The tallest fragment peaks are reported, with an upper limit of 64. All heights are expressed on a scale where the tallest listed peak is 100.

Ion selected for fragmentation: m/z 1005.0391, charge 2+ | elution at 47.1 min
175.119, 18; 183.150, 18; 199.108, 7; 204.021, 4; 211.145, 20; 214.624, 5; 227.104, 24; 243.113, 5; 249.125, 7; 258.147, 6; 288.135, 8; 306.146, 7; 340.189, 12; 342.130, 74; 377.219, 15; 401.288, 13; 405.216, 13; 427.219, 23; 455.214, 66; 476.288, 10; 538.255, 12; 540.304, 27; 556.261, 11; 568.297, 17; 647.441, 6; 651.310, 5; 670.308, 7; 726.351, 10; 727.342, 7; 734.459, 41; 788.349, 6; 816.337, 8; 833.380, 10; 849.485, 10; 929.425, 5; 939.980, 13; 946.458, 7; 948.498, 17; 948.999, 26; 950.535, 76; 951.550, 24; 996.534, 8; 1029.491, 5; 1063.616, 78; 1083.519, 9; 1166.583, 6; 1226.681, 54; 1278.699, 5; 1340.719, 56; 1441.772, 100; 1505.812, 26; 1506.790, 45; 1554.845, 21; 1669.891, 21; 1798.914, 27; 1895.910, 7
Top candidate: IPEDITNYITDSFVLLR
Assignment confidence: near certain
Other candidates: n/a
Modified residues: none
Molecular formula: C92H145N21O29
Share of listed intensity explained: 77%
Cleavages seen: 13 of 16
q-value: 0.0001
Measured neutral mass: 2008.064 Da
Fragment ions:
175.12 → y_1
401.29 → y_3
734.46 → y_6
849.49 → y_7
950.54 → y_8
1063.62 → y_9
1226.68 → y_10
1340.72 → y_11
1441.77 → y_12
1554.85 → y_13
1669.89 → y_14
1798.91 → y_15
948.50 → y_16^2
211.15 → b_2
340.19 → b_3
455.21 → b_4
568.30 → b_5
946.46 → b_8
939.98 → y_16-17^2
929.43 → b_8-17
183.15 → a_2
427.22 → a_4
540.30 → a_5
996.53 → p-17^2
199.11 → internal-PE-28
227.10 → internal-PE
342.13 → internal-PED
556.26 → internal-PEDIT
670.31 → internal-PEDITN
949.00 → y_16^2 M+1

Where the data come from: The sample was digested using trypsin. Frag. method: HCD.